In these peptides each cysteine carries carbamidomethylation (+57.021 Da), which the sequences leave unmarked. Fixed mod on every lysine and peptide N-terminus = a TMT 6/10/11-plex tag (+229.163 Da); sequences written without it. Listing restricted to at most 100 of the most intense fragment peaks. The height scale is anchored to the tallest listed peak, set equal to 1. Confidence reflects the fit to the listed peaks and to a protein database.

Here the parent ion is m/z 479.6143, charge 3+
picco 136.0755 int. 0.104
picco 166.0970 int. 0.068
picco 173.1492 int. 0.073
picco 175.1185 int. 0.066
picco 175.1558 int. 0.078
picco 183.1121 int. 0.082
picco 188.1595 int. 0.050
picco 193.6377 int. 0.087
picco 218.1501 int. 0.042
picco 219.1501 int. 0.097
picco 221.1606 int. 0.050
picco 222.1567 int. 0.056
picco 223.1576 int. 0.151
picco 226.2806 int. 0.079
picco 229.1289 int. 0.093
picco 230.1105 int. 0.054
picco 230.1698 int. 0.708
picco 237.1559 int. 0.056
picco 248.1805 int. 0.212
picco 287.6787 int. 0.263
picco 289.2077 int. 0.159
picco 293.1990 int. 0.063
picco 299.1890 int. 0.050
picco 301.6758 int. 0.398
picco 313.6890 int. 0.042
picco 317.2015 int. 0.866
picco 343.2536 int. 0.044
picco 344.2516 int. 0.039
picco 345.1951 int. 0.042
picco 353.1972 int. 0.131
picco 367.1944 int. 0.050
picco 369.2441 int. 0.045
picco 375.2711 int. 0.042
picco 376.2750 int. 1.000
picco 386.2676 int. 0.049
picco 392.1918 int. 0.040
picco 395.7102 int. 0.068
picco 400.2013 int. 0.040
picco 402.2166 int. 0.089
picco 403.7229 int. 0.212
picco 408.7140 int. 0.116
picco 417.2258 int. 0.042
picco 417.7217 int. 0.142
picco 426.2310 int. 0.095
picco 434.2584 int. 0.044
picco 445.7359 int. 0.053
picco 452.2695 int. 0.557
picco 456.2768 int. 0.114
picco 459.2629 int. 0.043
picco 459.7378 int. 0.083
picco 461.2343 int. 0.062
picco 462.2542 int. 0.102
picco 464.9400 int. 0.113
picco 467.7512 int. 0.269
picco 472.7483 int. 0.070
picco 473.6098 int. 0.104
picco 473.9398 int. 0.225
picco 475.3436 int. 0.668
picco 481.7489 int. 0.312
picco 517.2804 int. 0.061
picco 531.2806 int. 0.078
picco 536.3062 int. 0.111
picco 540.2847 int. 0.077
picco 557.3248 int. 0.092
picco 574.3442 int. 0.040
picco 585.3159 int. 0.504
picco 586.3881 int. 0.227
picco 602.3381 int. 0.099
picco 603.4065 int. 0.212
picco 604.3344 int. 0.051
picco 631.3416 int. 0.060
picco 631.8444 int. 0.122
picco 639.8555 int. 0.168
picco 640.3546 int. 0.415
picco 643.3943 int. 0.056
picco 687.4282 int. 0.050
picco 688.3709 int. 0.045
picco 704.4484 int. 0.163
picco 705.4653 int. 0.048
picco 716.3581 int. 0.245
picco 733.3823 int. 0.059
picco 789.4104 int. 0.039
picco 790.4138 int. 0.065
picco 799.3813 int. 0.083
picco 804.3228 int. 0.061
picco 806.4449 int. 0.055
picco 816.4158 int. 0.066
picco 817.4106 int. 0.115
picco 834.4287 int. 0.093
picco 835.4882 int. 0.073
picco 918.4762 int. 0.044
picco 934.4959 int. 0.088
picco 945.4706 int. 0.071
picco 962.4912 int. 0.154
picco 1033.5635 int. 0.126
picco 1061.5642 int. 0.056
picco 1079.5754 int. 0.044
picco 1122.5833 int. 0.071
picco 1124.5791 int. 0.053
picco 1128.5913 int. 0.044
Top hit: RSEMTQVK
Probability: 99%
Molecular formula: C55[13C]8H111N15[15N]2O18S
Theoretical neutral mass: 1435.8223 Da
Share of listed intensity explained: 48%
Bonds covered: 7 of 7
From protein: Sulfite oxidase, mitochondrial (SUOX, P51687)
Protein's organism: Homo sapiens
Residues the ladder does not order: none
Peak identities: 193.6377 -> b1++; 230.1105 -> internal TQ; 230.1698 -> whole tag; 237.1559 -> b2++; 301.6758 -> b3++; 367.1944 -> b4++; 376.2750 -> y1; 386.2676 -> b1; 408.7140 -> b5-H2O++; 417.7217 -> b5++; 456.2768 -> b2-NH3; 472.7483 -> b6-H2O++; 473.6098 -> parent-H2O+++; 473.9398 -> parent-NH3+++; 475.3436 -> y2; 481.7489 -> b6++; 517.2804 -> y7-H2O++; 531.2806 -> b7++; 574.3442 -> a3; 585.3159 -> b3-NH3; 602.3381 -> b3; 603.4065 -> y3; 687.4282 -> y4-NH3; 704.4484 -> y4; 716.3581 -> b4-NH3; 733.3823 -> b4; 816.4158 -> b5-H2O; 817.4106 -> b5-NH3; 834.4287 -> b5; 835.4882 -> y5; 934.4959 -> a6; 945.4706 -> b6-NH3; 962.4912 -> b6; 1033.5635 -> y7-H2O; 1061.5642 -> b7

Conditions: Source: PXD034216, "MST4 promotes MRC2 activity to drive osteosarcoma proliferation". The sample under study is from Homo sapiens. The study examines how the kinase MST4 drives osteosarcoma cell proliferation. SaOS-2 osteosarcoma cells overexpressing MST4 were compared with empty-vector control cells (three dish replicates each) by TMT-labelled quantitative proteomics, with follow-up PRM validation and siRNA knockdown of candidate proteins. Conditions of this sample: strain: SaOS-2; material: osteosarcoma cells; tmt mix: MST4 overexpression and empty vector control, three replicates each. Protein digestion was performed with trypsin. Instrument: Orbitrap Fusion, HCD.